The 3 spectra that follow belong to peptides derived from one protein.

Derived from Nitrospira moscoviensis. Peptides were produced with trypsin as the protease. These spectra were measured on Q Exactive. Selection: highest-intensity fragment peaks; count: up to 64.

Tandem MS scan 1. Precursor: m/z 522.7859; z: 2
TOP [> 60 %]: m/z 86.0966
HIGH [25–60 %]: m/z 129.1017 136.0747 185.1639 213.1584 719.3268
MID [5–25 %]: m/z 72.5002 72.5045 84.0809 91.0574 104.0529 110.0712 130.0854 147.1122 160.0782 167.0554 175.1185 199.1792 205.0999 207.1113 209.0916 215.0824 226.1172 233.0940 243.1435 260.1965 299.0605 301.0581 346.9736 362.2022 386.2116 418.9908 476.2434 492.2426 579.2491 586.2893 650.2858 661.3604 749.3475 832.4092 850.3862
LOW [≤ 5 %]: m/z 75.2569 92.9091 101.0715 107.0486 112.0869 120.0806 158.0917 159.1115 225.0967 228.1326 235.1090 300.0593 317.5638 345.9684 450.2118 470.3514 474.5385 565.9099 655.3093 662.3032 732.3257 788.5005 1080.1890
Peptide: VLIGGENGTGK
Probability correct: 99%
Alternative assignments: n/a
Matched peaks:
m/z 84.0809: imm(K-NH3)
m/z 86.0966: imm(L/I)
m/z 129.1017: y(1)-H2O
m/z 130.0854: y(1)-NH3
m/z 147.1122: y(1)
m/z 185.1639: a(2)
m/z 213.1584: b(2)
m/z 228.1326: internal-IGG
m/z 362.2022: y(4)
m/z 476.2434: y(5)
m/z 662.3032: y(7)
m/z 719.3268: y(8)
m/z 832.4092: y(9)

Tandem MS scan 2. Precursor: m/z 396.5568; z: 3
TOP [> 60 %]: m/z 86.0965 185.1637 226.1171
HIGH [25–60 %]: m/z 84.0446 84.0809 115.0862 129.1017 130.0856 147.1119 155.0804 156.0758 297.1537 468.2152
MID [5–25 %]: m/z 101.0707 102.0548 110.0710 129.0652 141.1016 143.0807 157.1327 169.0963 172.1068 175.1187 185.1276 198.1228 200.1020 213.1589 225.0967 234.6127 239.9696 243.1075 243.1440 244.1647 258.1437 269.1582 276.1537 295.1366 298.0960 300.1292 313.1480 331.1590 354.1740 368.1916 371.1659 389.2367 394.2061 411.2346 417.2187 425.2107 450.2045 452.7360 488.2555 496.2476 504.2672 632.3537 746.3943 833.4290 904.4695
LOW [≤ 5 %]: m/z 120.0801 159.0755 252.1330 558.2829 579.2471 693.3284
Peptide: VLAASNKDLEK
Probability correct: 99%
Alternative assignments: n/a
Matched peaks:
m/z 84.0446: imm(E-H2O)
m/z 84.0809: imm(K-NH3)
m/z 86.0965: imm(L/I)
m/z 102.0548: imm(E)
m/z 129.1017: y(1)-H2O
m/z 130.0856: y(1)-NH3
m/z 147.1119: y(1)
m/z 185.1637: a(2)
m/z 213.1589: b(2)
m/z 258.1437: y(2)-H2O
m/z 276.1537: y(2)
m/z 389.2367: y(3)
m/z 417.2187: y(7)^2
m/z 452.7360: y(8)^2
m/z 488.2555: y(9)^2
m/z 504.2672: y(4)
m/z 632.3537: y(5)
m/z 746.3943: y(6)
m/z 833.4290: y(7)
m/z 904.4695: y(8)
Probably co-isolated: AGAPGAAPQPAGSH (3+, m/z 396.86): b(2) 129.0652, y(1) 156.0758, b(3) 200.1020, y(2) 243.1075, b(4) 297.1537, y(3) 300.1292, b(5) 354.1740, y(4) 371.1659, b(6) 425.2107, y(5) 468.2152, b(7) 496.2476, y(7) 693.3284

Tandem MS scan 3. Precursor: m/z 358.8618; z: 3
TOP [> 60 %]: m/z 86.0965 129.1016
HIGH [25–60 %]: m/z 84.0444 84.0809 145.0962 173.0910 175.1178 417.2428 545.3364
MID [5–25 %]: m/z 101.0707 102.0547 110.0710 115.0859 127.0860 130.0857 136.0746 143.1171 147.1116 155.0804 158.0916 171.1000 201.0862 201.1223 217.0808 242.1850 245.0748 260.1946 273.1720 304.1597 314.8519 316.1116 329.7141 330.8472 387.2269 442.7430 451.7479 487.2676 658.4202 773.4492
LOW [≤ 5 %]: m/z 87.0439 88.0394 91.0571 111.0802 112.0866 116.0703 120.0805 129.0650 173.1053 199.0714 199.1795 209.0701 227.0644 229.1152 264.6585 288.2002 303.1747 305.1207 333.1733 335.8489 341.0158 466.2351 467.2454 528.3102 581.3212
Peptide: TAEDLKIER
Probability correct: 99%
Alternative assignments: n/a
Matched peaks:
m/z 84.0444: imm(E-H2O)
m/z 84.0809: imm(K-NH3)
m/z 86.0965: imm(L/I)
m/z 88.0394: imm(D)
m/z 102.0547: imm(E)
m/z 112.0866: imm(R-NH3)
m/z 145.0962: a(2)
m/z 155.0804: b(2)-H2O
m/z 158.0916: y(1)-NH3
m/z 173.0910: b(2)
m/z 175.1178: y(1)
m/z 201.0862: internal-AE
m/z 201.1223: internal-DL-CO
m/z 217.0808: internal-ED-CO
m/z 227.0644: internal-ED-H2O
m/z 229.1152: internal-DL
m/z 242.1850: internal-LK
m/z 245.0748: internal-ED
m/z 264.6585: y(4)-NH3^2
m/z 273.1720: y(4)^2
m/z 304.1597: y(2)
m/z 316.1116: internal-AED
m/z 329.7141: y(5)^2
m/z 387.2269: y(6)^2
m/z 417.2428: y(3)
m/z 442.7430: y(7)-H2O^2
m/z 451.7479: y(7)^2
m/z 487.2676: y(8)^2
m/z 528.3102: y(4)-NH3
m/z 545.3364: y(4)
m/z 658.4202: y(5)
m/z 773.4492: y(6)

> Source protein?
Nitrogen assimilation regulatory protein NtrX (ntrX, A0A0K2G9K9).

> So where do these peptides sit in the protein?
VLIGGENGTGK (164-174), VLAASNKDLEK (276-286), TAEDLKIER (438-446).

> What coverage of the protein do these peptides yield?
7% of the sequence (31 out of 464 residues).